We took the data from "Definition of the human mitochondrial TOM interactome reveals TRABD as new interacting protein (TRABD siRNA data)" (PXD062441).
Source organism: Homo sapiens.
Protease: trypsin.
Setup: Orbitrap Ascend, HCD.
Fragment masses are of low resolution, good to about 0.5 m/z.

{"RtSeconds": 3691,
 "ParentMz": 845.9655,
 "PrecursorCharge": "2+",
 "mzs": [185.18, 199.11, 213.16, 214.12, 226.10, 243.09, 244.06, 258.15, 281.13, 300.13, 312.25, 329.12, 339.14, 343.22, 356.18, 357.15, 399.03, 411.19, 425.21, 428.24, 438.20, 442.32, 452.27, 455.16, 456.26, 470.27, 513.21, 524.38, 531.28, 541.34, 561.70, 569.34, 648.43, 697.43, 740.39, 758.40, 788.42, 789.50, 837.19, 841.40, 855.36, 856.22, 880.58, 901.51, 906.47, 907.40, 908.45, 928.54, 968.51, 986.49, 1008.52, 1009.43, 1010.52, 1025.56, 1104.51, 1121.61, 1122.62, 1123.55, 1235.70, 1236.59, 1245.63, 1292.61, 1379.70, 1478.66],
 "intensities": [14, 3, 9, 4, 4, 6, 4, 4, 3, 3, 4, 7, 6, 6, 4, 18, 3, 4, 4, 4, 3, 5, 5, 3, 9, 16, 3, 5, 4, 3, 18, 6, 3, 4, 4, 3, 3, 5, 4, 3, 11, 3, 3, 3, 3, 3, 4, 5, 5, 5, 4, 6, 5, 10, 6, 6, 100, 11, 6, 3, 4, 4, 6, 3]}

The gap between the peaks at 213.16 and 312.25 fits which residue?
The gap comes to 99.09. The residue that fits is valine (V), residue mass 99.07.

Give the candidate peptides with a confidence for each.
VLVSGLPPSGSWQDLK[+8.0142]
Confidence: almost certain

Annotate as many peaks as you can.
  185.18 a2
  213.16 b2
  312.25 b3
  428.24 a5
  438.20 b5-H2O
  456.26 b5
  541.34 a6
  561.70 y10(2+)
  569.34 b6
  648.43 b7-H2O
  697.43 y5
  841.40 y7
  928.54 y8
  1008.52 y9-NH3
  1025.56 y9
  1104.51 y10-H2O
  1122.62 y10
  1123.55 y10+i
  1235.70 y11
  1236.59 y11+i
  1292.61 y12
  1379.70 y13

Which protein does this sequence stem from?
Serine/arginine-rich splicing factor 9 (SRSF9, Q13242), residues 113 to 128.

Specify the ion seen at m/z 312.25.
The peak at m/z 312.25 is b3: the first 3 residues (VLV), charge 1+.